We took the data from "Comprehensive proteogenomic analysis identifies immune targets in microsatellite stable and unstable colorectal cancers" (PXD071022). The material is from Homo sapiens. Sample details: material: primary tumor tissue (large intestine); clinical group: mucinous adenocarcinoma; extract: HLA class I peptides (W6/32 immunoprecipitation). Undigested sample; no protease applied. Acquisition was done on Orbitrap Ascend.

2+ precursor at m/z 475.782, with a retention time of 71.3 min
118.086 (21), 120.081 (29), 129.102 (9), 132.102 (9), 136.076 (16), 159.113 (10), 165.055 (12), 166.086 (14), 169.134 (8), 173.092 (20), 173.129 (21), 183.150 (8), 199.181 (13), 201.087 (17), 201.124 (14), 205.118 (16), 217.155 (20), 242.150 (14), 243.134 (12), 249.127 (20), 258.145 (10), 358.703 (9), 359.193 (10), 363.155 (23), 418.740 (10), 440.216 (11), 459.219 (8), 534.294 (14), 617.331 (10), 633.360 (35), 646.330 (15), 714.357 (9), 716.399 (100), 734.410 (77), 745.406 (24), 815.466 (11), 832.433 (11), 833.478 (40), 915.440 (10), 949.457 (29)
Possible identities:
1. KEYLVTVV (almost certain)
Mods: none
Formula: C45H75N9O13
Explained intensity: 52%
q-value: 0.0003
Residues the ladder does not order: K1-E2, Y3-L4
Assigned peaks: b6-H2O 716.399; b6 734.410; b7 833.478; b5 633.360; VT-CO internal 173.129; y1 118.086; y2 217.155; Imm-Y 136.076; VT internal 201.124; b4 534.294; b7-H2O 815.466; b2 258.145; b6-NH3 2+ 359.193; b6-H2O 2+ 358.703